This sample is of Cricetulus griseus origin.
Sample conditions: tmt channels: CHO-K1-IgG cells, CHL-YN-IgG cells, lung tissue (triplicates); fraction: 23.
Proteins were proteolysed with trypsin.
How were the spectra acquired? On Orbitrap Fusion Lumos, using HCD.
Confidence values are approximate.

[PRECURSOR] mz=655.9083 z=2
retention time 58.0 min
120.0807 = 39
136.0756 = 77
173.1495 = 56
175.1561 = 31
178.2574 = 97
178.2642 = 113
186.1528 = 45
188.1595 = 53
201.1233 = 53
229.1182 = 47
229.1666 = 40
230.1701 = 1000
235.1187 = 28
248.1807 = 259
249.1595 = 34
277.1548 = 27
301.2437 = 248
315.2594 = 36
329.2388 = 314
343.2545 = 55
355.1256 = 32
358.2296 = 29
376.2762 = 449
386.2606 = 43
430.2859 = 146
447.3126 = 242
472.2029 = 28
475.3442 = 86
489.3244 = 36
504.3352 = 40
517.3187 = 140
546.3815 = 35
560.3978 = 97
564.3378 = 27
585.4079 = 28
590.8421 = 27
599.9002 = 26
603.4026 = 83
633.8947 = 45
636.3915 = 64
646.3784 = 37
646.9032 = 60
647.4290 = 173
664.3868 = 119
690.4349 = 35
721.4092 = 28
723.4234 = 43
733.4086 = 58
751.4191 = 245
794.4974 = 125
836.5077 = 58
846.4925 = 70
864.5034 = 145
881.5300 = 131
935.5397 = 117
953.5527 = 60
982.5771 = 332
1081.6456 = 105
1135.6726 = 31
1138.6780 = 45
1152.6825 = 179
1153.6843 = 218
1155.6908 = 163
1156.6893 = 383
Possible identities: {"(tmt)-VTSFSLAK(tmt)": "99%"}
Calculated mass: 1309.8011 Da | Precursor mass error: +0.7 ppm | Share of listed intensity explained: 62% | Cleavages seen: 7 of 7 | Source protein: Phospholipase B-like (Plbd2, G3I6T1) | Position in protein: 531-538 | Species: Cricetulus griseus | Precursor neutral mass: 1309.802 Da | Stretches of unproven order: none
Labelled peaks:
120.0807 = 39 (imm. F)
136.0756 = 77 (?)
173.1495 = 56 (?)
175.1561 = 31 (?)
178.2574 = 97 (?)
178.2642 = 113 (?)
186.1528 = 45 (?)
188.1595 = 53 (?)
201.1233 = 53 (int SL)
229.1182 = 47 (?)
229.1666 = 40 (?)
230.1701 = 1000 (whole tag)
235.1187 = 28 (?)
248.1807 = 259 (?)
249.1595 = 34 (?)
277.1548 = 27 (?)
301.2437 = 248 (a_1+)
315.2594 = 36 (?)
329.2388 = 314 (b_1+)
343.2545 = 55 (?)
355.1256 = 32 (?)
358.2296 = 29 (?)
376.2762 = 449 (y_1+)
386.2606 = 43 (?)
430.2859 = 146 (b_2+)
447.3126 = 242 (y_2+)
472.2029 = 28 (?)
475.3442 = 86 (?)
489.3244 = 36 (a_3+)
504.3352 = 40 (?)
517.3187 = 140 (b_3+)
546.3815 = 35 (?)
560.3978 = 97 (y_3+)
564.3378 = 27 (?)
585.4079 = 28 (?)
590.8421 = 27 (?)
599.9002 = 26 (?)
603.4026 = 83 (?)
633.8947 = 45 (?)
636.3915 = 64 (a_4+)
646.3784 = 37 (b_4-H2O+)
646.9032 = 60 (precursor-H2O++)
647.4290 = 173 (y_4+)
664.3868 = 119 (b_4+)
690.4349 = 35 (?)
721.4092 = 28 (?)
723.4234 = 43 (a_5+)
733.4086 = 58 (b_5-H2O+)
751.4191 = 245 (b_5+)
794.4974 = 125 (y_5+)
836.5077 = 58 (a_6+)
846.4925 = 70 (b_6-H2O+)
864.5034 = 145 (b_6+)
881.5300 = 131 (y_6+)
935.5397 = 117 (b_7+)
953.5527 = 60 (?)
982.5771 = 332 (y_7+)
1081.6456 = 105 (?)
1135.6726 = 31 (?)
1138.6780 = 45 (?)
1152.6825 = 179 (?)
1153.6843 = 218 (?)
1155.6908 = 163 (?)
1156.6893 = 383 (?)